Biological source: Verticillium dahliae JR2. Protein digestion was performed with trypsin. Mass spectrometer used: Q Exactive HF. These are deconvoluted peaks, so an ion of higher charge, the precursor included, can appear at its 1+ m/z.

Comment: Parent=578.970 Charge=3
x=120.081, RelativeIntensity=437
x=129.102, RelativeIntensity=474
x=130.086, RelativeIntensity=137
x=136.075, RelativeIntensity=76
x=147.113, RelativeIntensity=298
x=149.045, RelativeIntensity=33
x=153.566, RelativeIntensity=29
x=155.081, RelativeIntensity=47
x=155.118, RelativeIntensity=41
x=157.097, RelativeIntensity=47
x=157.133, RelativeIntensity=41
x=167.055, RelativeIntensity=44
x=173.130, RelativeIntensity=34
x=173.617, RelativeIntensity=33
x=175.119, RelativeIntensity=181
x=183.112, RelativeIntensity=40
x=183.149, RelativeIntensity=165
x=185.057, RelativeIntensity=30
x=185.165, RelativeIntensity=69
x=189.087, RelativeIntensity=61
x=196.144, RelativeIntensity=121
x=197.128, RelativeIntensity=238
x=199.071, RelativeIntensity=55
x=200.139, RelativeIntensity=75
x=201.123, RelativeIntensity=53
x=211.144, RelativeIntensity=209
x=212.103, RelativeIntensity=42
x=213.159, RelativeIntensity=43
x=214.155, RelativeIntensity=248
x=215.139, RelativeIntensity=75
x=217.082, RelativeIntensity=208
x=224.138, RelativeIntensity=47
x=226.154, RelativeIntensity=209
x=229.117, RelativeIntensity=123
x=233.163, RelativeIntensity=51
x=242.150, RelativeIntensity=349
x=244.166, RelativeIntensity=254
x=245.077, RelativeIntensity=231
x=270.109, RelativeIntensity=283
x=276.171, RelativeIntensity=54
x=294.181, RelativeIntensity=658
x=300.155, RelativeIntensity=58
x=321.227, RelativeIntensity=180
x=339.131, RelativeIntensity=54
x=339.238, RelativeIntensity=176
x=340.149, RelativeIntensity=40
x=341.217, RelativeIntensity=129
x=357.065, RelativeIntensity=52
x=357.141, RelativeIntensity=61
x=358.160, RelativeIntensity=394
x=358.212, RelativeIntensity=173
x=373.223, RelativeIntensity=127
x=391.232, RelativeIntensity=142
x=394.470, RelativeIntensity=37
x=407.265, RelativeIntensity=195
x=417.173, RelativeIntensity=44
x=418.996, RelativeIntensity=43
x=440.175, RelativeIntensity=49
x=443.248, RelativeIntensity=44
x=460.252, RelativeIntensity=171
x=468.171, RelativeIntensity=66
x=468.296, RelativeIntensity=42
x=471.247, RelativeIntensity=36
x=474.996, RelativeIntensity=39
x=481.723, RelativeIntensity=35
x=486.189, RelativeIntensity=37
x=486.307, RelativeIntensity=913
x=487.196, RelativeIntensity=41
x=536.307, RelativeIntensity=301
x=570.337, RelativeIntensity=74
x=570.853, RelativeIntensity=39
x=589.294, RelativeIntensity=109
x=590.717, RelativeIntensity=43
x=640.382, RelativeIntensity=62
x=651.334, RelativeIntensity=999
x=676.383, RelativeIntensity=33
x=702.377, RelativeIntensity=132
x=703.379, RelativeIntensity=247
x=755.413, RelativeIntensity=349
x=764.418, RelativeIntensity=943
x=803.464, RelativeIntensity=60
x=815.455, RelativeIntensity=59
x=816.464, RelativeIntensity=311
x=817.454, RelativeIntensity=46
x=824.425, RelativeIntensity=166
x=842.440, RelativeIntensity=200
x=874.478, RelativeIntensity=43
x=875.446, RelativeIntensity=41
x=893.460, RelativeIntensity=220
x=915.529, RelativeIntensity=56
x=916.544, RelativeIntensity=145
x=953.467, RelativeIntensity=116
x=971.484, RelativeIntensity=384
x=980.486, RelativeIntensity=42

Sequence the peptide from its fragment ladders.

Given a precursor m/z of 578.970 and a charge of 3+, the neutral mass equals 1733.888 Da.

y-ion series, C-terminus onward, starting at 19.018 (water plus a proton):
y1 147.113: +128.095 = K
y2 294.181: +147.068 = F
y3 407.265: +113.084 = L/I
y4 536.307: +129.042 = E
y5 651.334: +115.027 = D
y6 764.418: +113.084 = L/I
y7 893.460: +129.042 = E
y8 980.486: +87.026 = S
From the end of the y ladder to the whole peptide (MH+): 754.41 = residues not identified by this step

The b-ion series, read from the N-terminus, with a start of 1.007 (one proton):
b2 226.154: +225.147 = a gap that may be K + P (this step gives no order)
b3 339.238: +113.084 = L/I
b4 486.307: +147.069 = F
b6 640.382: +154.075 = a gap that may be G + P (this step gives no order)
b7 755.413: +115.031 = D
b8 842.440: +87.027 = S
b9 971.484: +129.044 = E

The steps fix <gap 225.147>LF<gap 154.075>DSELDELFK, where a mass stands for residues that they leave open. Mass does not tell L from I, so L stands for either.

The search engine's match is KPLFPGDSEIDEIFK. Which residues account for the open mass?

KP weighs 225.148, for the gap of 225.147.
PG weighs 154.074, for the gap of 154.075.
The peptide's calculated mass is 1733.888 Da.

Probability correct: 99%
Labelled peaks:
immonium F 120.081
y(1)-H2O 129.102
y(1)-NH3 130.086
y(1) 147.113
int(PG) 155.081
int(PL-CO) 183.149
int(SE-CO) 189.087
int(SE-H2O) 199.071
int(ID-CO) 201.123
int(PL) 211.144
int(SE) 217.082
b(2) 226.154
int(ID) 229.117
int(DE) 245.077
int(PGD) 270.109
y(2)-H2O 276.171
y(2) 294.181
b(3)-H2O 321.227
b(3) 339.238
int(EID-H2O) 340.149
int(PGDS) 357.141
int(EID) 358.160
int(PLF) 358.212
y(3) 407.265
int(FPGD) 417.173
b(4)-H2O 468.296
int(IDEI) 471.247
b(4) 486.307
y(4) 536.307
b(6) 640.382
y(5) 651.334
b(7) 755.413
y(6) 764.418
b(8)-H2O 824.425
b(8) 842.440
y(7)-H2O 875.446
y(7) 893.460
b(9)-H2O 953.467
b(9) 971.484
y(8) 980.486